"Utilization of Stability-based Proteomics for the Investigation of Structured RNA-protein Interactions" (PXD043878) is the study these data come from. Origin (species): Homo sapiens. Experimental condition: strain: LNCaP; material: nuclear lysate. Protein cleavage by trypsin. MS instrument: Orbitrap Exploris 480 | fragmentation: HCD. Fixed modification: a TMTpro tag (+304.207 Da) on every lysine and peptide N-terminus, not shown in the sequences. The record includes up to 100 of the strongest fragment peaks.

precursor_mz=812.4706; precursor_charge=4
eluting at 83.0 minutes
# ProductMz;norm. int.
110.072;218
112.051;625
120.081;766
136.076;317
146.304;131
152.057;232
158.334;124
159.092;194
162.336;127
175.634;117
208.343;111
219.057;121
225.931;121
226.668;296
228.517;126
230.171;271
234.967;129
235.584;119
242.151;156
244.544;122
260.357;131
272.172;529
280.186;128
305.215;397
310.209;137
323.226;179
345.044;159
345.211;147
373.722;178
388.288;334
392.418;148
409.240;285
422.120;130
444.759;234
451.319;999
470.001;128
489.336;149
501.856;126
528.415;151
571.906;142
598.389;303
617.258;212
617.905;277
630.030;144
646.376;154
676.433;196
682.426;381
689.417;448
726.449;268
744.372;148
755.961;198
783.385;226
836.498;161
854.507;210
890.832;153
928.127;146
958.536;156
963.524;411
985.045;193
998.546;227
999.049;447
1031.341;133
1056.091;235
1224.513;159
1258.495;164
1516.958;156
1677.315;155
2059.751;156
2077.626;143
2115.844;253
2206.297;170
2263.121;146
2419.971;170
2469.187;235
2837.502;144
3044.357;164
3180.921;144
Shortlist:
1. AIEALKEFNEDGALAVLQQFK 0.99
Mods: only the fixed ones; Monoisotopic mass: 3245.8481 Da; Explained intensity: 33%; Bonds covered: 11 of 20; Protein match: Heterogeneous nuclear ribonucleoprotein Q (SYNCRIP, O60506); Protein's organism: Homo sapiens; Observed mass: 3245.853 Da; Order not shown by the fragments: A1-I2, E3-A4, L5-K6, N9-G12, L14-L17
Peak assignments:
ion	m/z
y1	451.32
y2	598.39
y3	726.45
y4	854.51
b2	489.34
b4	689.42
b6++	617.91
b7++	682.43
b8++	755.96
b12++	963.52
b13++	999.05
y4-H2O	836.50
int. GAL	242.15
imm F	120.08
cleaved tag	305.22